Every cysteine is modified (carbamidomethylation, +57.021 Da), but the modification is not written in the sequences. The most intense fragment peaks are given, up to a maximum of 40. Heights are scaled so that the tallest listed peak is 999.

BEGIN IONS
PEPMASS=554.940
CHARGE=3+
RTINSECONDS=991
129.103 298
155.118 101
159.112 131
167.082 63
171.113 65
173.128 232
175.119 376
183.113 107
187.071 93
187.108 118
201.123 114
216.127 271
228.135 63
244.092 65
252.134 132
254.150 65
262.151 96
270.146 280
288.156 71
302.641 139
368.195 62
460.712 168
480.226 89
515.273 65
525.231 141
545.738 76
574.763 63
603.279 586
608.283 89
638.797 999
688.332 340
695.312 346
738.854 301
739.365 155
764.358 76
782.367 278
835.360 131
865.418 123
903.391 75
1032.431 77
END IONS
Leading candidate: VSTVAGVESNGESRDR
Confidence in the match: 99%
Modifications: none
Elemental formula: C65H111N23O28
Theoretical neutral mass: 1661.7969 Da
Matched intensity: 66%
Bond coverage: 9 of 15
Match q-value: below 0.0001
Source protein: Vesicle associated membrane protein vamp (EmuJ_001122200, A0A068YJK7)
Position in protein: 194-209
Peaks accounted for:
638.797,y12²⁺
603.279,y11²⁺
175.119,y1
688.332,y13²⁺
738.854,y14²⁺
270.146,b3-H2O
782.367,y15²⁺
173.128,TV-CO internal
460.712,y8²⁺
525.231,y9²⁺
159.112,a2
187.108,b2
201.123,TV internal
183.113,TV-H2O internal
187.071,GE internal
1032.431,y9-NH3
903.391,y8-NH3
288.156,b3
171.113,VA internal
228.135,VAG internal
574.763,y10²⁺

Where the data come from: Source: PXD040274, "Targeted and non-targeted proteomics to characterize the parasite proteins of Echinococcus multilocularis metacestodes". Sample origin: Echinococcus multilocularis. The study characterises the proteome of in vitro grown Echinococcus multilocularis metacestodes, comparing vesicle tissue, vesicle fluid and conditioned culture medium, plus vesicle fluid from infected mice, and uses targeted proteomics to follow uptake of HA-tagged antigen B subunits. Experimental condition: material: metacestode vesicle tissue; method: nanoLC C18, Q Exactive, data-dependent label-free. Proteolytic enzyme: trypsin. Ion dissociation was performed by HCD.